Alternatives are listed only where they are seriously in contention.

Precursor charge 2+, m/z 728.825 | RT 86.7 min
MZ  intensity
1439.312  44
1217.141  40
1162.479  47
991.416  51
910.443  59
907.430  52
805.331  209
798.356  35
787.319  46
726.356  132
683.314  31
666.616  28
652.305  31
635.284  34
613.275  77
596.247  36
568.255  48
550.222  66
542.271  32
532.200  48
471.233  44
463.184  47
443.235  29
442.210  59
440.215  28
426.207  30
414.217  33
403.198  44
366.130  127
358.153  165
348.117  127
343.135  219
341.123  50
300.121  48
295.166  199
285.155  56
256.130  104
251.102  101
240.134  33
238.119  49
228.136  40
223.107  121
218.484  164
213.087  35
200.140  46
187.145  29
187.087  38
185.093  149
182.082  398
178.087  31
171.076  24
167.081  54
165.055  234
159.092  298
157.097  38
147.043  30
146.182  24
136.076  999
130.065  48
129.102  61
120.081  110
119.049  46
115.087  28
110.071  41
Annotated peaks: 182.082 (y1 +Y); 295.166 (y2 +L); 652.305 (y5 +WGN); 907.430 (y8 +PSA); 251.102 (b2 +YS); 366.130 (b3 +D); 463.184 (b4 +P); 550.222 (b5 +S); 805.331 (b8 +PSA); 991.416 (b9 +W); 1162.479 (b11 +GN); 635.284 (y5-NH3); 348.117 (b3-H2O); 532.200 (b5-H2O); 787.319 (b8-H2O); 223.107 (a2); 157.097 (int PS-CO); 167.081 (int PS-H2O); 185.093 (int PS); 200.140 (int NL-CO); 213.087 (int DP); 228.136 (int NL); 238.119 (int PSA-H2O); 256.130 (int PSA); 285.155 (int GNL); 300.121 (int SDP); 358.153 (int WGN); 440.215 (int PSPSA); 442.210 (int PSAW); 471.233 (int WGNL); 613.275 (int PSAWGN); 136.076 (immonium Y); 159.092 (immonium W)
Leading candidate: YSDPSPSAWGNLY [almost certain]
PTMs: none | Elemental formula: C67H89N15O22 | Share of listed intensity explained: 69% | Bonds covered: 8 of 12 | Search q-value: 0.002 | Protein's organism: Homo sapiens | Neutral mass: 1455.635 Da

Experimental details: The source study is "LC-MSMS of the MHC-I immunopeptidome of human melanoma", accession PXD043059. The sample derives from Homo sapiens. The sample: extract: MHC class I immunoprecipitated peptides. Enzyme field: none; sample not digested. Spectrometer: orbitrap.